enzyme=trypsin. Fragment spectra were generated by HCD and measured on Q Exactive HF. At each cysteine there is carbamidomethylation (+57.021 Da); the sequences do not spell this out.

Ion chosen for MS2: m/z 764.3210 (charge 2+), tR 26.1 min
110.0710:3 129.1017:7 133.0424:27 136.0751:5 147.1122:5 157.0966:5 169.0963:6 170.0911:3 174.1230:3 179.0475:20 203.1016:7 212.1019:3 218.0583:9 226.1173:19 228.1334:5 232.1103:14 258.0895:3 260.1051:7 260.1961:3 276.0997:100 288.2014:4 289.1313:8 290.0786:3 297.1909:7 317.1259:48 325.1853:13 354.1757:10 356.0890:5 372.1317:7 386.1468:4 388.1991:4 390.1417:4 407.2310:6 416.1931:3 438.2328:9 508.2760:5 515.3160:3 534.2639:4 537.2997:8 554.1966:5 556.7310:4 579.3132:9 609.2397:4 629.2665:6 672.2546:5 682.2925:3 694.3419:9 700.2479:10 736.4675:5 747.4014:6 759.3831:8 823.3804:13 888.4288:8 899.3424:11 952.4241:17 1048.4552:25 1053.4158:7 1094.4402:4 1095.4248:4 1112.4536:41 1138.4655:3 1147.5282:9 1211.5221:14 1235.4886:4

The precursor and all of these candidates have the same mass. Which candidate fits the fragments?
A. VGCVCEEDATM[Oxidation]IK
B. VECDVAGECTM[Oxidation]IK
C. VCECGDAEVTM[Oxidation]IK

VGCVCEEDATM[Oxidation]IK, option A.

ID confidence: 90%
Assigned peaks: 317.1259 b3, 1112.4536 y9, 133.0424 Imm-C(cam), 1048.4552 y9-CH4SO, 952.4241 y8, 1211.5221 y10, 823.3804 y7, 1147.5282 y10-CH4SO, 694.3419 y6, 579.3132 y5, 289.1313 a3, 888.4288 y8-CH4SO, 759.3831 y7-CH4SO, 129.1017 a2, 407.2310 y3, 508.2760 y4, 147.1122 y1, 157.0966 b2, 388.1991 a4, 1094.4402 y9-H2O, 556.7310 y9++, 1095.4248 y9-NH3, 260.1961 y2, 515.3160 y5-CH4SO, 416.1931 b4